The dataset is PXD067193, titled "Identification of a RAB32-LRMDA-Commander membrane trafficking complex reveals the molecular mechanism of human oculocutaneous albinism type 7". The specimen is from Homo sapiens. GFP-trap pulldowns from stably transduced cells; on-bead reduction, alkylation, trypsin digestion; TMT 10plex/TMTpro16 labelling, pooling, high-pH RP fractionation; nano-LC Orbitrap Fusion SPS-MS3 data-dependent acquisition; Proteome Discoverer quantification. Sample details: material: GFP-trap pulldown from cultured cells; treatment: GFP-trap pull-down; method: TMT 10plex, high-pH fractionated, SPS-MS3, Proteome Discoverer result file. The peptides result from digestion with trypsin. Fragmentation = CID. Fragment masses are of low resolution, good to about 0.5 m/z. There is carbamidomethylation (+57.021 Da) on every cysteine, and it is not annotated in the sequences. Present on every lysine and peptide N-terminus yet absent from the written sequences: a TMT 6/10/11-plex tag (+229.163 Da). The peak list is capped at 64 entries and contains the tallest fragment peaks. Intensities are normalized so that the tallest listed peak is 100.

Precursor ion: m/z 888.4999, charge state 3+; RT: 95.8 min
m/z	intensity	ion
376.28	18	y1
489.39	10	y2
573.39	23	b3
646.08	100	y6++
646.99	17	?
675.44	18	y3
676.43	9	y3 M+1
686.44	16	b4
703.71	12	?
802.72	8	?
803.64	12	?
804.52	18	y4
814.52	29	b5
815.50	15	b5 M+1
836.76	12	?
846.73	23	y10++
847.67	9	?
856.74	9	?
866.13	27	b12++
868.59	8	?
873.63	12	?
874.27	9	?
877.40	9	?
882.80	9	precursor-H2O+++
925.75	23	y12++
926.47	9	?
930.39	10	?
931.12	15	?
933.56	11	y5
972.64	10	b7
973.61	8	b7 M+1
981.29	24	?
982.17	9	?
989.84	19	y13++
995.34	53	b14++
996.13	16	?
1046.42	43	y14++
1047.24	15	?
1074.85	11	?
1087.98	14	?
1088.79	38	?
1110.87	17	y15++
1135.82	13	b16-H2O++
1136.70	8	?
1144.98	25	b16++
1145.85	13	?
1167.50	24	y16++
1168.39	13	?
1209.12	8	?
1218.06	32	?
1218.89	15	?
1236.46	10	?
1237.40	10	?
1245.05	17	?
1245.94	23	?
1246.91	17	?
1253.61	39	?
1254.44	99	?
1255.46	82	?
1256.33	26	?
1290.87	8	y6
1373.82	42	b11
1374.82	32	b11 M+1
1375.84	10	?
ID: TLELQASSAQDKEEWIK
Estimated probability: 99%
Formula: C110[13C]12H198N25[15N]3O37 | Calculated mass: 2662.4786 Da | Explained intensity: 48% | Bond coverage: 12 of 16 | Observed mass: 2662.478 Da | Order not shown by the fragments: A6-S7, S8-D11